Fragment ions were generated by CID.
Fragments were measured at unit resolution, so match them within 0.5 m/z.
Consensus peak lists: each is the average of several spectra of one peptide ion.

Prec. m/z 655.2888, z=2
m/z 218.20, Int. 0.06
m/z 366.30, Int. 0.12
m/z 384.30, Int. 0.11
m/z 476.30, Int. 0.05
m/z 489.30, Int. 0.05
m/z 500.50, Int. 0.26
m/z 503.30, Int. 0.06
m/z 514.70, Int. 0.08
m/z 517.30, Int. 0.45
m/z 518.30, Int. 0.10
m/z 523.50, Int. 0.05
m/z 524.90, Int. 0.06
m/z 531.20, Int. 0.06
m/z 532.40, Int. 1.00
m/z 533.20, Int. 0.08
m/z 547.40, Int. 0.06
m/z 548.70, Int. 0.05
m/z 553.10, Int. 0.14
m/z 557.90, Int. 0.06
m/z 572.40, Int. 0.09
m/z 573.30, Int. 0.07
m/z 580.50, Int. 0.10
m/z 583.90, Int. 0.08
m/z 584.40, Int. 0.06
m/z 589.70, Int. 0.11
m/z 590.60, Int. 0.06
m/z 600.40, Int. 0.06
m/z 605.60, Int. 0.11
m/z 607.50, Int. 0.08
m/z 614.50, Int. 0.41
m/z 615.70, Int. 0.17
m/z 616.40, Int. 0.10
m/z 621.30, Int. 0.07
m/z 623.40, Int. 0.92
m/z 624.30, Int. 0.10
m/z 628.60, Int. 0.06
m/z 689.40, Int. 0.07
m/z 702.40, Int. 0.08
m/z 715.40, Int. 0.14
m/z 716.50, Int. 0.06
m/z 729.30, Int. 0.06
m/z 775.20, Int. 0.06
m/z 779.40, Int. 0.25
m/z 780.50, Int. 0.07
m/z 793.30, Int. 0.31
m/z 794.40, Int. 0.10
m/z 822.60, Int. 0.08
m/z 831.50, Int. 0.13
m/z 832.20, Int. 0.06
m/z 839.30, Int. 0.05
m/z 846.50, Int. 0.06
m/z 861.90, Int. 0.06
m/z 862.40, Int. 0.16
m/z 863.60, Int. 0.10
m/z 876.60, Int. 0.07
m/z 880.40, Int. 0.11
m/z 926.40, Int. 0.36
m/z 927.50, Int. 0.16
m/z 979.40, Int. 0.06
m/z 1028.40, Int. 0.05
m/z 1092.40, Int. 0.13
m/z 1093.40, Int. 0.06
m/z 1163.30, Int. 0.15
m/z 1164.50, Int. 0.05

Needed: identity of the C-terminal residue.
Lysine (K)

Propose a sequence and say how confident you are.
MDHFM[Oxidation]DWLAK - very high, 99%

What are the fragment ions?
532.40 = y8^2; 517.30 = y4; 926.40 = y7; 793.30 = b6; 779.40 = y6; 927.50 = y7 M+1; 1092.40 = b8; 589.70 = y9^2; 384.30 = b3; 794.40 = b6 M+1; 518.30 = y4 M+1; 780.50 = y6 M+1; 531.20 = b4; 775.20 = b6-H2O; 1093.40 = b8 M+1; 979.40 = b7; 503.30 = a4; 218.20 = y2

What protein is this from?
Formate acetyltransferase 1 (pflB, P09373), residues 480 to 489.

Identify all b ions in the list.
b3, b4, b6, b7 and b8.